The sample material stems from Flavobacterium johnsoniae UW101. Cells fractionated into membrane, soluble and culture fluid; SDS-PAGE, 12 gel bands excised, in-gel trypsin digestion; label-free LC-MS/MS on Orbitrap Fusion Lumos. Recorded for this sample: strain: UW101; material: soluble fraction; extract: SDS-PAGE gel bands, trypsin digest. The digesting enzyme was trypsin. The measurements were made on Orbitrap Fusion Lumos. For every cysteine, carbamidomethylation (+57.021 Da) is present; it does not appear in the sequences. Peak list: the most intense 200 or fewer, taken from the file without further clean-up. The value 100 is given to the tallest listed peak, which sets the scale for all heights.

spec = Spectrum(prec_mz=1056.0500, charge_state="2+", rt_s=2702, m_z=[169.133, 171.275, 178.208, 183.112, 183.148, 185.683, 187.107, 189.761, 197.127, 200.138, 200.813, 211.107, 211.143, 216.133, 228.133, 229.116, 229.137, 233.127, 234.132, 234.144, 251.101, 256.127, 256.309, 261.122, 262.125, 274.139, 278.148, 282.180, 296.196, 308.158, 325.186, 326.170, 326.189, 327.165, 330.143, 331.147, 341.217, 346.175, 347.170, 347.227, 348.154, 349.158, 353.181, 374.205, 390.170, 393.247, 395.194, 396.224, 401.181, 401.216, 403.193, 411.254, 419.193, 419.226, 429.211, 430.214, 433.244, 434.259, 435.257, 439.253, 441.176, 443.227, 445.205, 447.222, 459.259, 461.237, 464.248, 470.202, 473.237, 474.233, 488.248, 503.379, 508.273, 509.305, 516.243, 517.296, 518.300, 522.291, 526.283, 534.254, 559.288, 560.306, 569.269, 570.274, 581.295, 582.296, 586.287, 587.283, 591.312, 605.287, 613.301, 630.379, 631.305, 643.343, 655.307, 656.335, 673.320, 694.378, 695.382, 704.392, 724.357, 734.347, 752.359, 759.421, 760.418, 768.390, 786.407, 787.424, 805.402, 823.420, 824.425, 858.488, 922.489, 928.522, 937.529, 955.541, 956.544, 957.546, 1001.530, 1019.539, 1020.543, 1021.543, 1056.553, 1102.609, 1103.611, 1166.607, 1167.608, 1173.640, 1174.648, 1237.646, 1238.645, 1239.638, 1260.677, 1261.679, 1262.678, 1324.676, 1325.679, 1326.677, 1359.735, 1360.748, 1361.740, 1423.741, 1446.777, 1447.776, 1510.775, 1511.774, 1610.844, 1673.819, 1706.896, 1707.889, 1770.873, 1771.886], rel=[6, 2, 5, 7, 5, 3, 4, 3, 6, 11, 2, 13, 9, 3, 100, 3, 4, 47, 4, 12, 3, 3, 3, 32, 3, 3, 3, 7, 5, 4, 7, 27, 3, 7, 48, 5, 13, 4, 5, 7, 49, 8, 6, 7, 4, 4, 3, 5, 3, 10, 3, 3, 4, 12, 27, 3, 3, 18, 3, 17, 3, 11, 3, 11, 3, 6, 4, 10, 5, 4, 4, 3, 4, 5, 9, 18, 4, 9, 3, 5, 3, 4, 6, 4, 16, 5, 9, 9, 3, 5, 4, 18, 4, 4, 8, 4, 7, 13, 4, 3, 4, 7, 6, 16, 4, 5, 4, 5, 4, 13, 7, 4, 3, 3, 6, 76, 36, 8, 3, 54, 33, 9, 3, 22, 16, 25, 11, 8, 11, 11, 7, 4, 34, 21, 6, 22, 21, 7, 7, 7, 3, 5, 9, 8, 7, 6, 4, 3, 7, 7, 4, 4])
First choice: INLPYSVSAFPVELM[+15.9949]SLSK
Match confidence: near certain
Chemical formula: C97H155N21O29S | Calculated mass: 2110.1020 Da | Intensity explained: 69% | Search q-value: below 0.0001 | Protein match: Helicase HerA-like C-terminal domain-containing protein (Fjoh_0494, A5FMP5) | Observed mass: 2110.085 Da
Peak annotations: a(2)+ at 200.138, b(2)-NH3+ at 211.107, y(2)-H2O+ at 216.133, b(2)+ at 228.133, b(2)+ 13C at 229.137, y(2)+ at 234.144, internal-SVS-H2O at 256.127, internal-SVS at 274.139, internal-PVE-H2O at 308.158, internal-NLP at 325.186, internal-PVE at 326.170, internal-NLP 13C at 326.189, internal-PYS-H2O at 330.143, internal-PYS-H2O 13C at 331.147, b(3)+ at 341.217, y(3)+ at 347.227, internal-PYS at 348.154, internal-PYS 13C at 349.158, internal-LPY at 374.205, internal-ELM[+15.9949] at 390.170, internal-SAFP at 403.193, y(4)+ at 434.259, internal-PVEL at 439.253, internal-PYSV at 447.222, internal-LPYS at 461.237, internal-FPVE at 473.237, internal-NLPY at 488.248, y(5)-CH4SO+ at 517.296, y(5)-CH4SO+ 13C at 518.300, internal-PYSVS at 534.254, y(5)+ at 581.295, y(5)+ 13C at 582.296, internal-PVELM[+15.9949] at 586.287, internal-PYSVSA at 605.287, y(6)-CH4SO+ at 630.379, internal-PVELM[+15.9949]S at 673.320, y(6)+ at 694.378, y(6)+ 13C at 695.382, y(7)-CH4SO+ at 759.421, y(7)-CH4SO+ 13C at 760.418, b(7)+ at 787.424, y(7)-H2O+ at 805.402, y(7)+ at 823.420, y(7)+ 13C at 824.425, y(8)-CH4SO+ at 858.488, y(8)+ at 922.489, y(9)-CH4SO+ at 955.541, y(9)-CH4SO+ 13C at 956.544, y(9)-CH4SO+ 13C2 at 957.546, y(9)-H2O+ at 1001.530, y(9)+ at 1019.539, y(9)+ 13C at 1020.543, y(9)+ 13C2 at 1021.543, y(10)-CH4SO+ at 1102.609, y(10)-CH4SO+ 13C at 1103.611, y(10)+ at 1166.607, y(10)+ 13C at 1167.608, y(11)-CH4SO+ at 1173.640, y(11)-CH4SO+ 13C at 1174.648, y(11)+ at 1237.646, y(11)+ 13C at 1238.645, y(11)+ 13C2 at 1239.638, y(12)-CH4SO+ at 1260.677, y(12)-CH4SO+ 13C at 1261.679, y(12)-CH4SO+ 13C2 at 1262.678, y(12)+ at 1324.676, y(12)+ 13C at 1325.679, y(12)+ 13C2 at 1326.677, y(13)+ at 1423.741, y(14)-CH4SO+ at 1446.777, y(14)-CH4SO+ 13C at 1447.776, y(14)+ at 1510.775, y(14)+ 13C at 1511.774, y(16)-CH4SO+ at 1706.896, y(16)-CH4SO+ 13C at 1707.889